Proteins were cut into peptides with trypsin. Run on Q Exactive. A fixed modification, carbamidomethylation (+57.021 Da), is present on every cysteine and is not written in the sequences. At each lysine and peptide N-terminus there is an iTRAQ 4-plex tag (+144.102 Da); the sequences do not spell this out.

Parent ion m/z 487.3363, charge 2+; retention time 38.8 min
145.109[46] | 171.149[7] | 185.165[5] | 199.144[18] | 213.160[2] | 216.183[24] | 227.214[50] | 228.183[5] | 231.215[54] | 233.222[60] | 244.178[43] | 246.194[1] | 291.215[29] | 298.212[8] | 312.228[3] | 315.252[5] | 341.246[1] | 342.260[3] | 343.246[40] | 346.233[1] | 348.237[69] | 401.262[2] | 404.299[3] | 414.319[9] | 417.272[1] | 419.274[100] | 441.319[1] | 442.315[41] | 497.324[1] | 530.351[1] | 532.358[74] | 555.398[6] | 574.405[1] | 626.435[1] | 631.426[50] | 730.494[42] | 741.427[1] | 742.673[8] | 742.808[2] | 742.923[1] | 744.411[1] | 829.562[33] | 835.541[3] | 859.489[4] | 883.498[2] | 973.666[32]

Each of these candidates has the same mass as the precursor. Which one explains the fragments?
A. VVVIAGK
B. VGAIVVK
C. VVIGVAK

Answer: A
The number of matched b and y ions is 11 for A, 3 for B and 5 for C.

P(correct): 99%
Assigned peaks:
m/z 419.274: y3
m/z 532.358: y4
m/z 348.237: y2
m/z 631.426: y5
m/z 145.109: cleaved tag
m/z 244.178: b1
m/z 730.494: y6
m/z 442.315: b3
m/z 343.246: b2
m/z 973.666: prec
m/z 291.215: y1
m/z 216.183: a1
m/z 199.144: internal-VV
m/z 414.319: a3
m/z 171.149: internal-VV-CO
m/z 555.398: b4
m/z 315.252: a2
m/z 185.165: internal-VI-CO
m/z 312.228: internal-VVI
m/z 213.160: internal-VI
m/z 401.262: y3-H2O
m/z 626.435: b5